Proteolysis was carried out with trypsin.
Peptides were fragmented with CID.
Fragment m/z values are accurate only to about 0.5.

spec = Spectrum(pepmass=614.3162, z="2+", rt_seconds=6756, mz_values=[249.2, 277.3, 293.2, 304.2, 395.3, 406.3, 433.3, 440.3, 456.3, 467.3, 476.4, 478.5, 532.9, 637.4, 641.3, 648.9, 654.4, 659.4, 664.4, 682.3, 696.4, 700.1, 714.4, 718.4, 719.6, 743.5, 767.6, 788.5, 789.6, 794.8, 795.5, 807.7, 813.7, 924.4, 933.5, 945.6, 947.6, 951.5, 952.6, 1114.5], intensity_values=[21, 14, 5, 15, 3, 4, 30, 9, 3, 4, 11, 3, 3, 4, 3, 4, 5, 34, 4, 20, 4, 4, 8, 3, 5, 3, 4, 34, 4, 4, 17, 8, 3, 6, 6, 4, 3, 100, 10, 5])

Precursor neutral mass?
The expression (m/z − 1.00728) × 2 evaluates to 1226.618 Da.

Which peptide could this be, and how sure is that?
LYYELLEER (very strong, 99%)

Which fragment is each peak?
a2: 249.2
b2: 277.3
y2: 304.2
y3: 433.3
b3: 440.3
y7-18^2+: 467.3
y7^2+: 476.4
a5: 654.4
y5: 659.4
b5-18: 664.4
b5: 682.3
a6: 767.6
y6: 788.5
y6 isotope: 789.6
b6: 795.5
b7: 924.4
y7-18: 933.5
y7: 951.5
y7 isotope: 952.6
y8: 1114.5

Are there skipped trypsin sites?
The peptide contains none.

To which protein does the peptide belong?
oxoglutarate dehydrogenase (succinyl-transferring) (AZI85_05965, A0A150WFF7, Bdellovibrio bacteriovorus), residues 792 to 800 (other genes whose proteins hold it: 3).